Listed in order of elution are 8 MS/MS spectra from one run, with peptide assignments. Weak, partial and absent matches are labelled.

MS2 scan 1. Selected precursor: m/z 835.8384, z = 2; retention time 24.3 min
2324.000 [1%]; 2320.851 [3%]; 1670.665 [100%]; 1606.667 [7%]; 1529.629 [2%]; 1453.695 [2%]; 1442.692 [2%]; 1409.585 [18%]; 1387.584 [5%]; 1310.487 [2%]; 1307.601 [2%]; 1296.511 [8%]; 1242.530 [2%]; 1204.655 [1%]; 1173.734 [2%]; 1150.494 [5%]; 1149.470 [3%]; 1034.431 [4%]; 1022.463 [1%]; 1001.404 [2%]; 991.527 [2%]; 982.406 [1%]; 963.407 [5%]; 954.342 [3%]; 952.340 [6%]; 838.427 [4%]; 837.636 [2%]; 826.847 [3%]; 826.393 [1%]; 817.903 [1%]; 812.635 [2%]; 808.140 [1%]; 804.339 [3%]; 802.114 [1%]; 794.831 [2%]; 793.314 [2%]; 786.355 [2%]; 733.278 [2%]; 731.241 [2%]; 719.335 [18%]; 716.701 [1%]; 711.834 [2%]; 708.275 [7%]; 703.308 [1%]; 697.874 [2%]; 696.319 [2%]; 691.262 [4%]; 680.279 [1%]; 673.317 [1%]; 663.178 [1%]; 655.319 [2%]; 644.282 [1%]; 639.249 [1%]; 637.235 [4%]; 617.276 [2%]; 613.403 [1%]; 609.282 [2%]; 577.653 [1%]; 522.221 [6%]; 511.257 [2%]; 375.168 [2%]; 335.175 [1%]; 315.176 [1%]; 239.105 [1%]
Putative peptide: SC[+71.0371]LM[+15.9949]DAEDPTC[+57.0215]WR
Certainty: 0.75
Alternatives: other (prob. 0.25)
What each peak is:
2324.000 [1%] [none]; 2320.851 [3%] [none]; 1670.665 [100%] [precursor]; 1606.667 [7%] [none]; 1529.629 [2%] [none]; 1453.695 [2%] [none]; 1442.692 [2%] [none]; 1409.585 [18%] [y(11)]; 1387.584 [5%] [none]; 1310.487 [2%] [b(11)]; 1307.601 [2%] [none]; 1296.511 [8%] [y(10)]; 1242.530 [2%] [none]; 1204.655 [1%] [none]; 1173.734 [2%] [none]; 1150.494 [5%] [none]; 1149.470 [3%] [y(9)]; 1034.431 [4%] [y(8)]; 1022.463 [1%] [none]; 1001.404 [2%] [none]; 991.527 [2%] [none]; 982.406 [1%] [none]; 963.407 [5%] [y(7)]; 954.342 [3%] [none]; 952.340 [6%] [b(8)]; 838.427 [4%] [none]; 837.636 [2%] [none]; 826.847 [3%] [precursor-H2O++]; 826.393 [1%] [none]; 817.903 [1%] [none]; 812.635 [2%] [none]; 808.140 [1%] [none]; 804.339 [3%] [none]; 802.114 [1%] [none]; 794.831 [2%] [none]; 793.314 [2%] [none]; 786.355 [2%] [none]; 733.278 [2%] [none]; 731.241 [2%] [none]; 719.335 [18%] [y(5)]; 716.701 [1%] [none]; 711.834 [2%] [none]; 708.275 [7%] [b(6)]; 703.308 [1%] [none]; 697.874 [2%] [none]; 696.319 [2%] [none]; 691.262 [4%] [none]; 680.279 [1%] [a(6)]; 673.317 [1%] [none]; 663.178 [1%] [none]; 655.319 [2%] [none]; 644.282 [1%] [none]; 639.249 [1%] [none]; 637.235 [4%] [b(5)]; 617.276 [2%] [none]; 613.403 [1%] [none]; 609.282 [2%] [none]; 577.653 [1%] [none]; 522.221 [6%] [none]; 511.257 [2%] [none]; 375.168 [2%] [b(3)]; 335.175 [1%] [none]; 315.176 [1%] [none]; 239.105 [1%] [none]

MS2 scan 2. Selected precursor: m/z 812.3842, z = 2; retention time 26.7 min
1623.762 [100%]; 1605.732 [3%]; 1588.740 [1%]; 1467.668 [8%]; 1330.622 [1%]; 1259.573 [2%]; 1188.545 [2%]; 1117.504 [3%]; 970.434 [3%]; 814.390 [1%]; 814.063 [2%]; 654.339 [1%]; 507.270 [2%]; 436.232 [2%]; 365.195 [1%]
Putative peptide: GVHAAAFYDDMTLGR
Certainty: 0.90
Mods: none
Mass error: +1.7 ppm
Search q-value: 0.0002
Termini: one end was not made by the enzyme
What each peak is:
1623.762 [100%] [precursor]; 1605.732 [3%] [none]; 1588.740 [1%] [none]; 1467.668 [8%] [y(13)]; 1330.622 [1%] [y(12)]; 1259.573 [2%] [y(11)]; 1188.545 [2%] [y(10)]; 1117.504 [3%] [y(9)]; 970.434 [3%] [y(8)]; 814.390 [1%] [none]; 814.063 [2%] [none]; 654.339 [1%] [b(7)]; 507.270 [2%] [b(6)]; 436.232 [2%] [b(5)]; 365.195 [1%] [b(4)]

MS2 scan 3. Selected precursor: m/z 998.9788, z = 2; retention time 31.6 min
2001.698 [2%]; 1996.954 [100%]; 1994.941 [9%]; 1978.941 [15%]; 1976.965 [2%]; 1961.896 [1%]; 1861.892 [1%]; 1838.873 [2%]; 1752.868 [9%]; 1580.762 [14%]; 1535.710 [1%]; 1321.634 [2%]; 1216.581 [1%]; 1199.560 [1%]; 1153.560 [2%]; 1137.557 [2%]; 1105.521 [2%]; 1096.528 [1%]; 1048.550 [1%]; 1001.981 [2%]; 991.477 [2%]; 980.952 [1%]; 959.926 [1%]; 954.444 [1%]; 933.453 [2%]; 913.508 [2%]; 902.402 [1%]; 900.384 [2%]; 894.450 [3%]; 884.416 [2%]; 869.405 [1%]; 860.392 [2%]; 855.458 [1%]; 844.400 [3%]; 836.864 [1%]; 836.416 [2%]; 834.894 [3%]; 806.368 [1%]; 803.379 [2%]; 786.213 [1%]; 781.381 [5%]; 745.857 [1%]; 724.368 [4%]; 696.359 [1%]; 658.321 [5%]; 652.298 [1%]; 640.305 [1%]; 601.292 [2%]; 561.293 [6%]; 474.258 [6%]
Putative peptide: SAAVQGSGWGW[+15.9949]LGYSPETK
Certainty: 0.65
Alternatives: SAAVQGSGW[+15.9949]GWLGYSPETK (prob. 0.10); other (prob. 0.25)
Too few site-determining ions to place the modification firmly.
What each peak is, assuming the first:
2001.698 [2%] [none]; 1996.954 [100%] [precursor]; 1994.941 [9%] [none]; 1978.941 [15%] [none]; 1976.965 [2%] [none]; 1961.896 [1%] [none]; 1861.892 [1%] [none]; 1838.873 [2%] [y(17)]; 1752.868 [9%] [none]; 1580.762 [14%] [none]; 1535.710 [1%] [none]; 1321.634 [2%] [y(11)-H2O]; 1216.581 [1%] [b(12)]; 1199.560 [1%] [b(12)-NH3]; 1153.560 [2%] [y(10)]; 1137.557 [2%] [none]; 1105.521 [2%] [none]; 1096.528 [1%] [y(9)]; 1048.550 [1%] [none]; 1001.981 [2%] [none]; 991.477 [2%] [none]; 980.952 [1%] [none]; 959.926 [1%] [none]; 954.444 [1%] [none]; 933.453 [2%] [none]; 913.508 [2%] [none]; 902.402 [1%] [none]; 900.384 [2%] [none]; 894.450 [3%] [y(8)]; 884.416 [2%] [y(16)++]; 869.405 [1%] [none]; 860.392 [2%] [none]; 855.458 [1%] [none]; 844.400 [3%] [b(9)]; 836.864 [1%] [none]; 836.416 [2%] [none]; 834.894 [3%] [y(15)++]; 806.368 [1%] [none]; 803.379 [2%] [none]; 786.213 [1%] [none]; 781.381 [5%] [y(7)]; 745.857 [1%] [none]; 724.368 [4%] [y(6)]; 696.359 [1%] [none]; 658.321 [5%] [b(8)]; 652.298 [1%] [none]; 640.305 [1%] [b(8)-H2O]; 601.292 [2%] [b(7)]; 561.293 [6%] [y(5)]; 474.258 [6%] [y(4)]

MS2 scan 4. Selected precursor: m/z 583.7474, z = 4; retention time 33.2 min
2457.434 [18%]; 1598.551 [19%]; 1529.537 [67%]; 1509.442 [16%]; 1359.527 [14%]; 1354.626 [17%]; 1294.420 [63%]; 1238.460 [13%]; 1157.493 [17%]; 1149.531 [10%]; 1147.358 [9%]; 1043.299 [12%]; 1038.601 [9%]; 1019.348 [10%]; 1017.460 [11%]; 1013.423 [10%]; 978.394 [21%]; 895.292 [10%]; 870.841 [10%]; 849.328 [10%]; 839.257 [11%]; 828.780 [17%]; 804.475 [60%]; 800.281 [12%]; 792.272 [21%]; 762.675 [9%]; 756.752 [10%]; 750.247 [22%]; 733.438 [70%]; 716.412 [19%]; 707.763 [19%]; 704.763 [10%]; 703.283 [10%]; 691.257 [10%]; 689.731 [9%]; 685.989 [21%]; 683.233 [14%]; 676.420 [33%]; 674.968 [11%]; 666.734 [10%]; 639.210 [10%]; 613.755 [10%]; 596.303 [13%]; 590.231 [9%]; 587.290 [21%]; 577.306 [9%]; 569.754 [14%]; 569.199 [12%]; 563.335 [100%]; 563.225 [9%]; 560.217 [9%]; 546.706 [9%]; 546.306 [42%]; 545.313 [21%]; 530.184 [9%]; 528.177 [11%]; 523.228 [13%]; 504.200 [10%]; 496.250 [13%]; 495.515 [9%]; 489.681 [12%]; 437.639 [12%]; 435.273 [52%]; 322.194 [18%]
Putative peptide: DC[+57.0215]SEKNDEYEAYAGLQLFR plus an aluminium ion in place of three protons (+23.958 Da), site not determined
Certainty: 0.40
Alternatives: other (prob. 0.60)
What each peak is:
2457.434 [18%] [none]; 1598.551 [19%] [none]; 1529.537 [67%] [none]; 1509.442 [16%] [none]; 1359.527 [14%] [none]; 1354.626 [17%] [y(11)]; 1294.420 [63%] [b(10)]; 1238.460 [13%] [none]; 1157.493 [17%] [none]; 1149.531 [10%] [none]; 1147.358 [9%] [none]; 1043.299 [12%] [none]; 1038.601 [9%] [none]; 1019.348 [10%] [none]; 1017.460 [11%] [none]; 1013.423 [10%] [none]; 978.394 [21%] [none]; 895.292 [10%] [none]; 870.841 [10%] [none]; 849.328 [10%] [none]; 839.257 [11%] [none]; 828.780 [17%] [b(14)++]; 804.475 [60%] [y(7)]; 800.281 [12%] [b(13)++]; 792.272 [21%] [none]; 762.675 [9%] [none]; 756.752 [10%] [none]; 750.247 [22%] [none]; 733.438 [70%] [y(6)]; 716.412 [19%] [y(6)-NH3]; 707.763 [19%] [none]; 704.763 [10%] [none]; 703.283 [10%] [none]; 691.257 [10%] [none]; 689.731 [9%] [none]; 685.989 [21%] [none]; 683.233 [14%] [b(11)++]; 676.420 [33%] [y(5)]; 674.968 [11%] [none]; 666.734 [10%] [none]; 639.210 [10%] [none]; 613.755 [10%] [none]; 596.303 [13%] [none]; 590.231 [9%] [none]; 587.290 [21%] [y(10)-H2O++]; 577.306 [9%] [none]; 569.754 [14%] [none]; 569.199 [12%] [none]; 563.335 [100%] [y(4)]; 563.225 [9%] [none]; 560.217 [9%] [none]; 546.706 [9%] [none]; 546.306 [42%] [y(4)-NH3]; 545.313 [21%] [none]; 530.184 [9%] [none]; 528.177 [11%] [none]; 523.228 [13%] [none]; 504.200 [10%] [none]; 496.250 [13%] [none]; 495.515 [9%] [none]; 489.681 [12%] [b(8)++]; 437.639 [12%] [none]; 435.273 [52%] [y(3)]; 322.194 [18%] [none]

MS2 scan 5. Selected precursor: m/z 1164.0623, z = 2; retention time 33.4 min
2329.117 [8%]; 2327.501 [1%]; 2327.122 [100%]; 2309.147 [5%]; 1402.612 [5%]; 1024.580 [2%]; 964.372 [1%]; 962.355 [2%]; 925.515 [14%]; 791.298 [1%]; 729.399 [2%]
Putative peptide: GQ[+0.9840]EC[+57.0215]VDTGNPIMVPVGPETLGR
Certainty: 0.50
Alternatives: other (prob. 0.50)
What each peak is:
2329.117 [8%] [none]; 2327.501 [1%] [none]; 2327.122 [100%] [precursor]; 2309.147 [5%] [none]; 1402.612 [5%] [b(13)]; 1024.580 [2%] [y(10)]; 964.372 [1%] [none]; 962.355 [2%] [b(9)]; 925.515 [14%] [y(9)]; 791.298 [1%] [b(7)]; 729.399 [2%] [y(7)]

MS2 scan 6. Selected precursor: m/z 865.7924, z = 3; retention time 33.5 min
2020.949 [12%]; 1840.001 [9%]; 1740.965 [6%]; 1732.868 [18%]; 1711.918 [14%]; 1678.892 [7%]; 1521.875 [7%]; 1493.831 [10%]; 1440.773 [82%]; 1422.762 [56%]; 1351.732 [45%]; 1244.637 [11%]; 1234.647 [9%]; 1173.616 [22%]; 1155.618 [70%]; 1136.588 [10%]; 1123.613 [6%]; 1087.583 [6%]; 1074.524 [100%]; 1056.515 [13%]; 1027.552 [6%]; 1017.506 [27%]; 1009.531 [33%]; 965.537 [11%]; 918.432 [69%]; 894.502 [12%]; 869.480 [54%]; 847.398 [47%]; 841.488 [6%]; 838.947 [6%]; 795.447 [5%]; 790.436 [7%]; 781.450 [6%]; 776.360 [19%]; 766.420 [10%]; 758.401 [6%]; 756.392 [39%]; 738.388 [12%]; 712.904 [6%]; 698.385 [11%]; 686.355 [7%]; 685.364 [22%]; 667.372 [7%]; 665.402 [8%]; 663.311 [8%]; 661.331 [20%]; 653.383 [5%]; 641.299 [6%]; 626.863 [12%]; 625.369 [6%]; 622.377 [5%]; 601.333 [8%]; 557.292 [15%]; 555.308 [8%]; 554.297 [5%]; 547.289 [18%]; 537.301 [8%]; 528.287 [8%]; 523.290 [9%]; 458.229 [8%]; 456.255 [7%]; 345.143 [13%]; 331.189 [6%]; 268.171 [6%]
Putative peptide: TDAGLVQAISAQPVAVGVAADNPTW[+15.9949]K
Certainty: 0.65
Alternatives: TDAGLVQAISAQPVAVGVAADNP[+15.9949]TWK (prob. 0.10); other (prob. 0.25)
Too few site-determining ions to place the modification firmly.
What each peak is, assuming the first:
2020.949 [12%] [none]; 1840.001 [9%] [y(18)]; 1740.965 [6%] [none]; 1732.868 [18%] [none]; 1711.918 [14%] [none]; 1678.892 [7%] [none]; 1521.875 [7%] [none]; 1493.831 [10%] [none]; 1440.773 [82%] [y(14)]; 1422.762 [56%] [b(15)]; 1351.732 [45%] [b(14)]; 1244.637 [11%] [y(12)]; 1234.647 [9%] [b(13)-H2O]; 1173.616 [22%] [y(11)]; 1155.618 [70%] [b(12)]; 1136.588 [10%] [none]; 1123.613 [6%] [none]; 1087.583 [6%] [none]; 1074.524 [100%] [y(10)]; 1056.515 [13%] [y(10)-H2O]; 1027.552 [6%] [b(11)]; 1017.506 [27%] [y(9)]; 1009.531 [33%] [b(11)-H2O]; 965.537 [11%] [none]; 918.432 [69%] [y(8)]; 894.502 [12%] [none]; 869.480 [54%] [b(9)]; 847.398 [47%] [y(7)]; 841.488 [6%] [a(9)]; 838.947 [6%] [none]; 795.447 [5%] [none]; 790.436 [7%] [none]; 781.450 [6%] [none]; 776.360 [19%] [y(6)]; 766.420 [10%] [none]; 758.401 [6%] [none]; 756.392 [39%] [b(8)]; 738.388 [12%] [b(8)-H2O]; 712.904 [6%] [none]; 698.385 [11%] [none]; 686.355 [7%] [none]; 685.364 [22%] [b(7)]; 667.372 [7%] [none]; 665.402 [8%] [none]; 663.311 [8%] [none]; 661.331 [20%] [y(5)]; 653.383 [5%] [none]; 641.299 [6%] [none]; 626.863 [12%] [none]; 625.369 [6%] [none]; 622.377 [5%] [none]; 601.333 [8%] [none]; 557.292 [15%] [b(6)]; 555.308 [8%] [none]; 554.297 [5%] [none]; 547.289 [18%] [y(4)]; 537.301 [8%] [none]; 528.287 [8%] [none]; 523.290 [9%] [none]; 458.229 [8%] [b(5)]; 456.255 [7%] [none]; 345.143 [13%] [b(4)]; 331.189 [6%] [none]; 268.171 [6%] [none]

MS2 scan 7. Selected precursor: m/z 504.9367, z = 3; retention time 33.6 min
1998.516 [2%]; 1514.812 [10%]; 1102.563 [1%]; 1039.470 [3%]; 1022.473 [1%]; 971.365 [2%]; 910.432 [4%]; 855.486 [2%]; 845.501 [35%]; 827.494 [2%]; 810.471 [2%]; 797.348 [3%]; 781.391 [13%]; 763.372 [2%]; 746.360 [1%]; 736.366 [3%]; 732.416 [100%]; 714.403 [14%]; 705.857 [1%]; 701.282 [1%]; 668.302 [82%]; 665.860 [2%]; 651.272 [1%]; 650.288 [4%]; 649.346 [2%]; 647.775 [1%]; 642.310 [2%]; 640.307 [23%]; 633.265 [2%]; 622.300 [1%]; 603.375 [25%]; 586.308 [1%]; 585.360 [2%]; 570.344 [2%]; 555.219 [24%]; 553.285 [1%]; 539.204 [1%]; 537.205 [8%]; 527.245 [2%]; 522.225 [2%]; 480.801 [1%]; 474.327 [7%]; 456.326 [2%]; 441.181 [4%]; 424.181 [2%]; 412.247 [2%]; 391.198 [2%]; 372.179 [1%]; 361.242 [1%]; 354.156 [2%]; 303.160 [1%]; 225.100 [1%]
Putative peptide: TN[+0.9840]HSNILEEILTK
Certainty: 0.65
Alternatives: TNHSN[+0.9840]ILEEILTK (prob. 0.20)
Too few site-determining ions to place the modification firmly.
What each peak is, assuming the first:
1998.516 [2%] [none]; 1514.812 [10%] [none]; 1102.563 [1%] [none]; 1039.470 [3%] [b(9)]; 1022.473 [1%] [none]; 971.365 [2%] [none]; 910.432 [4%] [b(8)]; 855.486 [2%] [none]; 845.501 [35%] [y(7)]; 827.494 [2%] [y(7)-H2O]; 810.471 [2%] [none]; 797.348 [3%] [none]; 781.391 [13%] [b(7)]; 763.372 [2%] [b(7)-H2O]; 746.360 [1%] [none]; 736.366 [3%] [none]; 732.416 [100%] [y(6)]; 714.403 [14%] [y(6)-H2O]; 705.857 [1%] [none]; 701.282 [1%] [none]; 668.302 [82%] [b(6)]; 665.860 [2%] [none]; 651.272 [1%] [b(6)-NH3]; 650.288 [4%] [b(6)-H2O]; 649.346 [2%] [none]; 647.775 [1%] [none]; 642.310 [2%] [none]; 640.307 [23%] [a(6)]; 633.265 [2%] [none]; 622.300 [1%] [none]; 603.375 [25%] [y(5)]; 586.308 [1%] [none]; 585.360 [2%] [y(5)-H2O]; 570.344 [2%] [none]; 555.219 [24%] [b(5)]; 553.285 [1%] [none]; 539.204 [1%] [none]; 537.205 [8%] [b(5)-H2O]; 527.245 [2%] [none]; 522.225 [2%] [none]; 480.801 [1%] [none]; 474.327 [7%] [y(4)]; 456.326 [2%] [y(4)-H2O]; 441.181 [4%] [none]; 424.181 [2%] [none]; 412.247 [2%] [none]; 391.198 [2%] [b(7)++]; 372.179 [1%] [int. LEE]; 361.242 [1%] [y(3)]; 354.156 [2%] [none]; 303.160 [1%] [none]; 225.100 [1%] [int. HS]

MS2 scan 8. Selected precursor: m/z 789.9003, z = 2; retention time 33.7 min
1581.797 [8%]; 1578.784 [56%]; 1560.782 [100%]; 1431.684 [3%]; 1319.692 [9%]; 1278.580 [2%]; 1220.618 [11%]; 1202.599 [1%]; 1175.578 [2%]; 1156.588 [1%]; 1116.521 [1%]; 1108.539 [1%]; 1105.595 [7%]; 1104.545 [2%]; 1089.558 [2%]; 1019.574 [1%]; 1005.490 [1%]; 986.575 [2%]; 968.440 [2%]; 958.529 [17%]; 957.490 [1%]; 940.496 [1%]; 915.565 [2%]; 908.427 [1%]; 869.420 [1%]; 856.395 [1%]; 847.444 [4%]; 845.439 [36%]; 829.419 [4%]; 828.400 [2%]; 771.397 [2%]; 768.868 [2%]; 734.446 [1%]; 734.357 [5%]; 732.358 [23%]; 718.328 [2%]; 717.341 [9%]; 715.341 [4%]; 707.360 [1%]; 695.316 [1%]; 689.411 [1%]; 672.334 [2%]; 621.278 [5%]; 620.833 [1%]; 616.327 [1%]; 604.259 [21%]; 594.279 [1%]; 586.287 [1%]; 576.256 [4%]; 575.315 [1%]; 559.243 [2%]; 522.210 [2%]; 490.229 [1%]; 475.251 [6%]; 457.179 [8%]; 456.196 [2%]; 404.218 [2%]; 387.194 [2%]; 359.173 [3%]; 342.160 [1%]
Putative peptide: QMVN[+0.9840]FILQEAQEK
Certainty: 0.99
Mods: deamidation on N4
Mass error: +6.4 ppm
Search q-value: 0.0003
What each peak is:
1581.797 [8%] [none]; 1578.784 [56%] [precursor]; 1560.782 [100%] [none]; 1431.684 [3%] [none]; 1319.692 [9%] [y(11)]; 1278.580 [2%] [none]; 1220.618 [11%] [y(10)]; 1202.599 [1%] [y(10)-H2O]; 1175.578 [2%] [b(10)]; 1156.588 [1%] [none]; 1116.521 [1%] [none]; 1108.539 [1%] [none]; 1105.595 [7%] [y(9)]; 1104.545 [2%] [b(9)]; 1089.558 [2%] [none]; 1019.574 [1%] [none]; 1005.490 [1%] [none]; 986.575 [2%] [none]; 968.440 [2%] [none]; 958.529 [17%] [y(8)]; 957.490 [1%] [b(8)-H2O]; 940.496 [1%] [none]; 915.565 [2%] [none]; 908.427 [1%] [none]; 869.420 [1%] [none]; 856.395 [1%] [none]; 847.444 [4%] [b(7)]; 845.439 [36%] [y(7)]; 829.419 [4%] [b(7)-H2O]; 828.400 [2%] [y(7)-NH3]; 771.397 [2%] [none]; 768.868 [2%] [none]; 734.446 [1%] [none]; 734.357 [5%] [b(6)]; 732.358 [23%] [y(6)]; 718.328 [2%] [none]; 717.341 [9%] [b(6)-NH3]; 715.341 [4%] [y(6)-NH3]; 707.360 [1%] [none]; 695.316 [1%] [none]; 689.411 [1%] [none]; 672.334 [2%] [none]; 621.278 [5%] [b(5)]; 620.833 [1%] [none]; 616.327 [1%] [none]; 604.259 [21%] [none]; 594.279 [1%] [none]; 586.287 [1%] [y(5)-H2O]; 576.256 [4%] [none]; 575.315 [1%] [none]; 559.243 [2%] [none]; 522.210 [2%] [none]; 490.229 [1%] [none]; 475.251 [6%] [y(4)]; 457.179 [8%] [b(4)-NH3]; 456.196 [2%] [b(4)-H2O]; 404.218 [2%] [y(3)]; 387.194 [2%] [y(3)-NH3]; 359.173 [3%] [b(3)]; 342.160 [1%] [none]

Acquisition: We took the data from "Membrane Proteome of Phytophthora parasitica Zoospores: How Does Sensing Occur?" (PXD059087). Sample: Phytophthora nicotianae. The study asks which membrane proteins of Phytophthora parasitica zoospores could mediate environmental sensing, and whether they are polarized between flagella and cell body. Flagella and cell bodies were separated by vortexing, enriched for membrane proteins, gel-fractionated into bands and analysed by label-free LC-MS/MS in four biological replicates per fraction. The sample: material: zoospore flagella membrane fraction; time: zoospore stage; medium: V8 liquid medium, then 2% water agar for 7 days, zoospores released in water; extract: membrane-enriched (Mem-PER), SDS-PAGE gel band in-gel tryptic digest. Proteolytic enzyme: trypsin. The mass spectrometer was timsTOF Pro.